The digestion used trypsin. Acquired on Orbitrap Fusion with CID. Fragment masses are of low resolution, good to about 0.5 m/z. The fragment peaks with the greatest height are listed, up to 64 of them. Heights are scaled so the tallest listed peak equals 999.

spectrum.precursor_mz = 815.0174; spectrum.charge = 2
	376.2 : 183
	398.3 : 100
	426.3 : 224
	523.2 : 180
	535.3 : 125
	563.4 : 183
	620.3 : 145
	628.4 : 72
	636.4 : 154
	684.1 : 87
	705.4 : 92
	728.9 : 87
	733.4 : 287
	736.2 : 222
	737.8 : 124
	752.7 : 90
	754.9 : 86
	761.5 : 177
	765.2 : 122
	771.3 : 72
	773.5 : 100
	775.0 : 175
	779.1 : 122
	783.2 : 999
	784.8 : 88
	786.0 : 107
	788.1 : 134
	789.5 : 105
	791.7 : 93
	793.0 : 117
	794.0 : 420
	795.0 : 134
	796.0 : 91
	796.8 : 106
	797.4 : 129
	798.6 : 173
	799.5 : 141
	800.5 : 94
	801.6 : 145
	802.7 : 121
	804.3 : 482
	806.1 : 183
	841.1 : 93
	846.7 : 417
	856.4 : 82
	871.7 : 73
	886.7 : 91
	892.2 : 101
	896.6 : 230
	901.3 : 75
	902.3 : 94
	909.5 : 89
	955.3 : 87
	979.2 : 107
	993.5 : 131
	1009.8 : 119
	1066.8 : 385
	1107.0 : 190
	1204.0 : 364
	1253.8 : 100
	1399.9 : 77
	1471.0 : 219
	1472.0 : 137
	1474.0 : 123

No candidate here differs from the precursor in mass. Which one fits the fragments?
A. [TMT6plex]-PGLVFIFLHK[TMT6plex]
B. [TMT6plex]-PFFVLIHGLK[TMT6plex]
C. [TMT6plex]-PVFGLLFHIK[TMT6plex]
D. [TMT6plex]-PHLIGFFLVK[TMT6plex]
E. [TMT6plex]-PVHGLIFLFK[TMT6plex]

E = [TMT6plex]-PVHGLIFLFK[TMT6plex]. Matched b and y ions by option: 5 for A, 5 for B, 7 for C, 2 for D and 16 for E.

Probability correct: 0.99
Annotated peaks: 376.2 is y1, 398.3 is a2, 426.3 is b2, 523.2 is y2, 535.3 is a3, 563.4 is b3, 620.3 is b4, 636.4 is y3, 733.4 is b5, 783.2 is y4, 806.1 is parent-H2O 2+, 846.7 is b6, 896.6 is y5, 993.5 is b7, 1009.8 is y6, 1066.8 is y7, 1204.0 is y8, 1253.8 is b9